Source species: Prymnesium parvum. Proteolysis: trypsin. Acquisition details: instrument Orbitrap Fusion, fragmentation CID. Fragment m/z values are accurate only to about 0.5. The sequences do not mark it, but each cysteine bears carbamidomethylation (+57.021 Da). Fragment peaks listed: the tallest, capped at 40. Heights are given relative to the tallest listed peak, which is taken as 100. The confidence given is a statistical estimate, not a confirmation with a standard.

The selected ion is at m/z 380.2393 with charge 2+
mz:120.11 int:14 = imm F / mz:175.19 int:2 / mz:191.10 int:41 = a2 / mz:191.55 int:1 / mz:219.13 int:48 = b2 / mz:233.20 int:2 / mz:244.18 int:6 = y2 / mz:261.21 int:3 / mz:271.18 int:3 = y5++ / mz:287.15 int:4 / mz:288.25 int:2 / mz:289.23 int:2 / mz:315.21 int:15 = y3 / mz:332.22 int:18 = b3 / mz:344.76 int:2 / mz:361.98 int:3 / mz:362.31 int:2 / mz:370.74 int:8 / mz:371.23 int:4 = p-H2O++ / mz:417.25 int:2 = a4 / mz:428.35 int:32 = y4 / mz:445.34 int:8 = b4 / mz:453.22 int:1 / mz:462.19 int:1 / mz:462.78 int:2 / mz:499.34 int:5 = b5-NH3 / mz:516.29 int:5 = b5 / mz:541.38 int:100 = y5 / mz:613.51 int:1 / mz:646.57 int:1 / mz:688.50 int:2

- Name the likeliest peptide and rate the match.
  * AFILAPK (confident, 99%)

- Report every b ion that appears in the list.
  b2, b3, b4 and b5.

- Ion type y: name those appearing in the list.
  y2, y3, y4 and y5.

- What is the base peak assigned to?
  m/z 541.38 is assigned as y5, that is, the last 5 residues (ILAPK), charge 1+.

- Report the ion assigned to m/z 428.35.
  What appears at m/z 428.35 is y4, namely the last 4 residues (LAPK), charge 1+.